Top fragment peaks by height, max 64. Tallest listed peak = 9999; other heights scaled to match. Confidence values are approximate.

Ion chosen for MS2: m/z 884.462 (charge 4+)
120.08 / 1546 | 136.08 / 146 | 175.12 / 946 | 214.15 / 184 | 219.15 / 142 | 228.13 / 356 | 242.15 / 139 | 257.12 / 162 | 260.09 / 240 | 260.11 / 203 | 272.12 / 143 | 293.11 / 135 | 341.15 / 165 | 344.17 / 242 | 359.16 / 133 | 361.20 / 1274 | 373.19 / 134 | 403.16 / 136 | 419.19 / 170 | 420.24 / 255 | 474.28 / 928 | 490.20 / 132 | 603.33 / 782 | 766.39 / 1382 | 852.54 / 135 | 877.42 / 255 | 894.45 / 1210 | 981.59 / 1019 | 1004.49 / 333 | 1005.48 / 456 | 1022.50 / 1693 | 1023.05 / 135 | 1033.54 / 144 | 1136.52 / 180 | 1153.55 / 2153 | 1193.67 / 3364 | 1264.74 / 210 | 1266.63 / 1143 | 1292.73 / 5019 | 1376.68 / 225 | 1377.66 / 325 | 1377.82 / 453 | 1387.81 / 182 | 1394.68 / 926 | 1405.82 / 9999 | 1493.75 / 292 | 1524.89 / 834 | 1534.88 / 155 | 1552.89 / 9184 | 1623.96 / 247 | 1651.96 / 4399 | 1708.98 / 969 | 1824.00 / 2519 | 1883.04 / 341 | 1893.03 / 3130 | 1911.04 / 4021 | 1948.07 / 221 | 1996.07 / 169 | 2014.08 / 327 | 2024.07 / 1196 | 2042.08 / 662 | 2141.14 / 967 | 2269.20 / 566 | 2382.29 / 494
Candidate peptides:
1) (+304.21)-DK(+304.21)EPDVLFVGDSMVQLMQQYEIWR (prob. 99%)
Modified residues: a TMTpro tag on the N-terminus and a TMTpro tag on K2 | Molecular formula: C147[13C]14H250N34[15N]4O46S2 | Calculated mass: 3533.8184 Da | Explained intensity: 98% | Backbone bonds with an ion: 22 of 23 | Protein match: Platelet-activating factor acetylhydrolase IB subunit alpha2 (Pafah1b2, O35264) | Location: 37-60 | Order not fixed by the main ion series: P4-D5
Peak labels:
120.08 / 1546 [immonium F] | 136.08 / 146 [immonium Y] | 175.12 / 946 [y1] | 214.15 / 184 [QL-28 internal] | 219.15 / 142 [?] | 228.13 / 356 [VQ internal] | 242.15 / 139 [QL internal] | 257.12 / 162 [QQ internal] | 260.09 / 240 [GDS internal] | 260.11 / 203 [MQ internal] | 272.12 / 143 [VGD internal] | 293.11 / 135 [YE internal] | 341.15 / 165 [?] | 344.17 / 242 [y2-17] | 359.16 / 133 [VGDS internal] | 361.20 / 1274 [y2] | 373.19 / 134 [QLM internal] | 403.16 / 136 [?] | 419.19 / 170 [FVGD internal] | 420.24 / 255 [b1] | 474.28 / 928 [y3] | 490.20 / 132 [?] | 603.33 / 782 [y4] | 766.39 / 1382 [y5] | 852.54 / 135 [b2] | 877.42 / 255 [y6-17] | 894.45 / 1210 [y6] | 981.59 / 1019 [b3] | 1004.49 / 333 [y7-18] | 1005.48 / 456 [y7-17] | 1022.50 / 1693 [y7] | 1023.05 / 135 [?] | 1033.54 / 144 [?] | 1136.52 / 180 [y8-17] | 1153.55 / 2153 [y8] | 1193.67 / 3364 [b5] | 1264.74 / 210 [a6] | 1266.63 / 1143 [y9] | 1292.73 / 5019 [b6] | 1376.68 / 225 [y10-18] | 1377.66 / 325 [y10-17] | 1377.82 / 453 [a7] | 1387.81 / 182 [b7-18] | 1394.68 / 926 [y10] | 1405.82 / 9999 [b7] | 1493.75 / 292 [y11] | 1524.89 / 834 [a8] | 1534.88 / 155 [b8-18] | 1552.89 / 9184 [b8] | 1623.96 / 247 [a9] | 1651.96 / 4399 [b9] | 1708.98 / 969 [b10] | 1824.00 / 2519 [b11] | 1883.04 / 341 [a12] | 1893.03 / 3130 [b12-18] | 1911.04 / 4021 [b12] | 1948.07 / 221 [?] | 1996.07 / 169 [?] | 2014.08 / 327 [a13] | 2024.07 / 1196 [b13-18] | 2042.08 / 662 [b13] | 2141.14 / 967 [b14] | 2269.20 / 566 [b15] | 2382.29 / 494 [b16]

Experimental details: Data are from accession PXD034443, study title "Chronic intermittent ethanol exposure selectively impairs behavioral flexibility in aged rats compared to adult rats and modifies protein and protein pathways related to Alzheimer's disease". Organism(s): Rattus norvegicus. Experimental condition: material: hippocampus; time: aged (70 weeks old at start); tmt mix: ethanol gavage and water gavage rats; fraction: 7. The sample was digested using trypsin. Instrument for these spectra: Q Exactive HF.